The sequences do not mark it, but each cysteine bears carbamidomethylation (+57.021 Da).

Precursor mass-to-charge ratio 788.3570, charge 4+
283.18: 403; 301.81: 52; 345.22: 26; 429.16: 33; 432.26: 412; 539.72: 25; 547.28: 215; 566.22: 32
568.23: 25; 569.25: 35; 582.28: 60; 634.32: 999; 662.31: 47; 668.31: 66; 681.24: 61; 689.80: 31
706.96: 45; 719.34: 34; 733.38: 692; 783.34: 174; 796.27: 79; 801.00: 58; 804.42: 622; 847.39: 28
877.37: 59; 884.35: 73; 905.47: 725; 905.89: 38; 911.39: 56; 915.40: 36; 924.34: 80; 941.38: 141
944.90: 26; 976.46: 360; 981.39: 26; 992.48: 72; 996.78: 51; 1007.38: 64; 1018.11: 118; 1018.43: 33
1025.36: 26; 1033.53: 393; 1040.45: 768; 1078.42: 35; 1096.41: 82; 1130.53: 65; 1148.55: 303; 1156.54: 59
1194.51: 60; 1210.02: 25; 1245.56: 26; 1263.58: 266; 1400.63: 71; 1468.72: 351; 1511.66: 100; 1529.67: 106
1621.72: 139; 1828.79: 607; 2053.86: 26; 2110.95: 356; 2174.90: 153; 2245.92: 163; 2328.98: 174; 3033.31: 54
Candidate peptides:
1. VGGGM[Oxidation]LHDQEPGKPSDEHDDGATAVSDSAVR (0.99)
PTMs: oxidation on M5
Molecular formula: C127H200N40O52S
Calculated monoisotopic mass: 3149.3956 Da
Precursor mass error: +1.0 ppm
Intensity explained: 80%
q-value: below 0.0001
From protein: Band 7 domain-containing protein (SMACR_07504, A0A8S8ZGI3)
Measured neutral mass: 3149.399 Da
Fragment annotation:
345.22: y3
432.26: y4
547.28: y5
634.32: y6
733.38: y7
804.42: y8
905.47: y9
1033.53: y11
1148.55: y12
1263.58: y13
1400.63: y14
1529.67: y15
1828.79: y18
2110.95: y21
668.31: b7
783.34: b8
911.39: b9
1040.45: b10
569.25: b11^2+
1194.51: b12
1621.72: b16
2174.90: b21
2245.92: b22
1130.53: y12-H2O
1245.56: y13-H2O
1511.66: y15-H2O
905.89: y18-H2O^2+
3033.31: y30-H2O
2328.98: b23-H2O
283.18: internal PGK
429.16: internal PSDE
566.22: internal PSDEH
582.28: internal PGKPSD
681.24: internal PSDEHD

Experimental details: The sample was obtained from Sordaria macrospora. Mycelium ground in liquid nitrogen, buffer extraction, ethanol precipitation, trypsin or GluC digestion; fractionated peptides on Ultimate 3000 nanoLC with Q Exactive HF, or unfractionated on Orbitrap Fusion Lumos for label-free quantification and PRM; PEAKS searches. The digesting enzyme was trypsin.